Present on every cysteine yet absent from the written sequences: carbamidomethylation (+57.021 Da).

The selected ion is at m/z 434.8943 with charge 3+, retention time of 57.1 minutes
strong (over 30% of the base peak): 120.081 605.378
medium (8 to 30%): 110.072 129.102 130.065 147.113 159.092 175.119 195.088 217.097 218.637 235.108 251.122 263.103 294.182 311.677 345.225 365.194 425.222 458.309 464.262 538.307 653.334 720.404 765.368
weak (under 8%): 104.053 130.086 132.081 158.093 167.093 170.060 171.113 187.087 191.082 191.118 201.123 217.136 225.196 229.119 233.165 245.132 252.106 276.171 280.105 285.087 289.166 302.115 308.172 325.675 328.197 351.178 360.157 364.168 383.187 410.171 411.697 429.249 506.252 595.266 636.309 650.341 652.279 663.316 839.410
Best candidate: LGHGVWDIMFK [almost certain, 99%]
Theoretical neutral mass: 1301.6591 Da | Precursor mass error: +1.5 ppm | Explained intensity: 55% | Cleavages seen: 9 of 10 | From protein: tRNA (guanine-N(7)-)-methyltransferase (trmB, Q7N7H9) | Position in protein: 226-236 | Protein's organism: Photorhabdus laumondii | Precursor neutral mass: 1301.661 Da
Labelled peaks: 104.053 immonium M, 110.072 immonium H, 120.081 immonium F, 129.102 y(1)-H2O, 130.086 y(1)-NH3, 147.113 y(1), 159.092 immonium W, 167.093 internal GH-CO, 171.113 b(2), 195.088 internal GH, 201.123 internal DI-CO, 217.136 internal IM-CO, 229.119 internal DI, 245.132 internal IM, 252.106 internal GHG, 276.171 y(2)-H2O, 294.182 y(2), 302.115 internal WD, 308.172 b(3), 325.675 b(6)^2+, 351.178 internal GHGV, 360.157 internal DIM, 365.194 b(4), 383.187 b(7)^2+, 411.697 y(6)-NH3^2+, 425.222 y(3), 464.262 b(5), 538.307 y(4), 636.309 y(5)-NH3, 650.341 b(6), 653.334 y(5), 765.368 b(7), 839.410 y(6)

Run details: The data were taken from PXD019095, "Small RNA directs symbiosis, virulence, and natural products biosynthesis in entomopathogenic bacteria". Organism(s): Photorhabdus laumondii. Protease: trypsin. Mass spectrometer used: Q Exactive.